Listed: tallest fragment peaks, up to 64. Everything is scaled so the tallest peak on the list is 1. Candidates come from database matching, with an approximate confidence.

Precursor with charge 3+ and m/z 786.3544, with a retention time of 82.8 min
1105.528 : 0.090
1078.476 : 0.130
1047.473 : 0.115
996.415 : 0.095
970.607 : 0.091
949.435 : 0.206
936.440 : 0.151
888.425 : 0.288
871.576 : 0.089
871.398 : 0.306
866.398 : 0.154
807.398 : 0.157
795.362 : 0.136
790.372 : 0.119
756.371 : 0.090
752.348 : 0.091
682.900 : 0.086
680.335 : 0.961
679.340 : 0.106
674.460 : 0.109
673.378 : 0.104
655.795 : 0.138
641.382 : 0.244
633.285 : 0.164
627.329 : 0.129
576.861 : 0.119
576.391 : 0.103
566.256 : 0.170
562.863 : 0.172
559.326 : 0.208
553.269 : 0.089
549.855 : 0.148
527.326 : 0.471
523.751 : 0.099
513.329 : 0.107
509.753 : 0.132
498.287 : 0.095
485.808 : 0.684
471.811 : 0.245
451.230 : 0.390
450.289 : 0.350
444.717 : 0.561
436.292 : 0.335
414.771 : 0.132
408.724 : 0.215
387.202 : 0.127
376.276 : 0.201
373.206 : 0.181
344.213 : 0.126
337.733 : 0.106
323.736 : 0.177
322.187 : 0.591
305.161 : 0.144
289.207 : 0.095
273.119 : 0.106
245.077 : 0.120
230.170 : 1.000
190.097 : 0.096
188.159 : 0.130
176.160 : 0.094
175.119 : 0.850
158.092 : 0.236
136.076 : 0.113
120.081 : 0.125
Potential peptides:
1. (tmt)-EREEDASSC(cam)QEQLDEFR, 0.99
PTMs: a TMT 6/10/11-plex tag on the N-terminus and carbamidomethylation on C9; Elemental formula: C92[13C]4H150N27[15N]O39S; Calculated monoisotopic mass: 2356.0440 Da; Precursor mass error: -1.1 ppm; Explained intensity: 42%; Cleavages seen: 10 of 16; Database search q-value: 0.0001; Measured neutral mass: 2356.041 Da
Fragment annotation:
m/z 120.081: Imm-F
m/z 158.092: y1-17
m/z 175.119: y1
m/z 230.170: intact tag
m/z 305.161: y2-17
m/z 322.187: y2
m/z 387.202: b4(2+)
m/z 444.717: b5(2+)
m/z 451.230: y3
m/z 498.287: b2-17
m/z 523.751: b7(2+)
m/z 566.256: y4
m/z 627.329: b3-17
m/z 679.340: y5
m/z 756.371: b4-17
m/z 790.372: y6-17
m/z 807.398: y6
m/z 871.398: b5-17
m/z 888.425: b5
m/z 936.440: y7
m/z 1047.473: y8-17
Looks chimeric with: (tmt)-SK(tmt)PGAAM(ox)VEM(ox)ADGYAVDR (3+, m/z 786.73): b2 674.460, y6 680.335, y7 795.362, y8 866.398, b6 970.607

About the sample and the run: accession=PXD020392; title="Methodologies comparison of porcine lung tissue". The sample comes from Sus scrofa domesticus. The protease here was trypsin. Mass spectrometer Orbitrap Fusion Lumos, fragmentation HCD.